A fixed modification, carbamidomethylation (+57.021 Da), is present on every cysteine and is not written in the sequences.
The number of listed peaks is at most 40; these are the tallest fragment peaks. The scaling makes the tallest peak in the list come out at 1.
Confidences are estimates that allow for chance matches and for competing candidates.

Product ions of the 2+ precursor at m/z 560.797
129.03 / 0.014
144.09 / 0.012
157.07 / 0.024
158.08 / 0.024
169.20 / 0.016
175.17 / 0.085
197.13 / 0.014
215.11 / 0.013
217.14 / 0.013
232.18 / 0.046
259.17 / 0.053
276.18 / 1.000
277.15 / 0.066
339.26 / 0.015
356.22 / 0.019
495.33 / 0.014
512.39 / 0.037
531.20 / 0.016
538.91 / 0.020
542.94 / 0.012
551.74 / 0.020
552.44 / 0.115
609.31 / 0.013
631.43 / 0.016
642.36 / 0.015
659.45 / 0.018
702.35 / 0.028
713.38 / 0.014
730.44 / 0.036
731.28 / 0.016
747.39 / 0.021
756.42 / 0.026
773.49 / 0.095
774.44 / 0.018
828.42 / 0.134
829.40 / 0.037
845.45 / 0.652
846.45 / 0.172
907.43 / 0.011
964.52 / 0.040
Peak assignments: 175.17 y1 | 276.18 y2 | 964.52 y9 | 512.39 b5 | 659.45 b6 | 730.44 b7 | 845.45 b8 | 157.07 y1-H2O | 158.08 y1-NH3 | 259.17 y2-NH3 | 828.42 b8-NH3 | 702.35 a7 | 731.28 b7 M+1 | 829.40 b8-NH3 M+1 | 846.45 b8 M+1
Plausible peptides:
  RGGIQFADTR 99%
Elemental formula: C47H77N17O15 | Theoretical neutral mass: 1119.5785 Da | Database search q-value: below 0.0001

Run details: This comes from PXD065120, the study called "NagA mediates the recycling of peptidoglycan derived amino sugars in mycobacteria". This one is from Mycolicibacterium smegmatis. Digestion: trypsin. Tandem mass spectra were obtained on Orbitrap Fusion. MS2 resolution: low (0.5 m/z tolerance).